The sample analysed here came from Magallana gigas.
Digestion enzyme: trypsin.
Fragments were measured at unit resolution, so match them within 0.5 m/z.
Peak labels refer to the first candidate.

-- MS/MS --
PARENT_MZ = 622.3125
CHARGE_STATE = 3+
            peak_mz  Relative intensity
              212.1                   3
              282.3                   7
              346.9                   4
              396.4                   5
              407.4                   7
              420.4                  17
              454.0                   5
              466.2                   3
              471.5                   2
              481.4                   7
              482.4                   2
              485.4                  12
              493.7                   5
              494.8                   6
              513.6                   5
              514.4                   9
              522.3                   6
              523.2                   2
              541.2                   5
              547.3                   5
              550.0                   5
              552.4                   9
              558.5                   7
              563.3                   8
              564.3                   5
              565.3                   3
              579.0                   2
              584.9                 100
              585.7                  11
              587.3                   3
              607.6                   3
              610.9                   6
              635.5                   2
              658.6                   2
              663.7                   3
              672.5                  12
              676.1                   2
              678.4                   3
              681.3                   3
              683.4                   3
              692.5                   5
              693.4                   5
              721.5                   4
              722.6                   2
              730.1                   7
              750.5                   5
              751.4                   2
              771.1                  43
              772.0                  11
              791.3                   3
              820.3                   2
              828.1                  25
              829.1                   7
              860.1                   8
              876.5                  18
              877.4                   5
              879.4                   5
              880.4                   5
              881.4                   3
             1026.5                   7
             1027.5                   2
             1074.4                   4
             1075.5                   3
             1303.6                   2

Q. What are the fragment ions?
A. 407.4 [y3 +PYK], 522.3 [y4 +D], 879.4 [y7 +EDL], 1026.5 [y8 +F], 587.3 [y9^2 +F], 481.4 [b4], 692.5 [b6 +PN], 420.4 [b7^2 +F], 558.5 [b9^2 +FE], 672.5 [b11^2 +DL], 860.1 [b14^2 +DPY], 482.4 [b4 iso1], 523.2 [y4 iso1], 1027.5 [y8 iso1]

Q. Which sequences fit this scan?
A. RIPNPNFFEDLDPYK [98%]

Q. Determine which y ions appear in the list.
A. y3, y4, y7, y8 and y9.

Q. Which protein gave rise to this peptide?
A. Calnexin (A0A8W8L8I4), residues 444 to 458 (other genes whose proteins hold it: 9).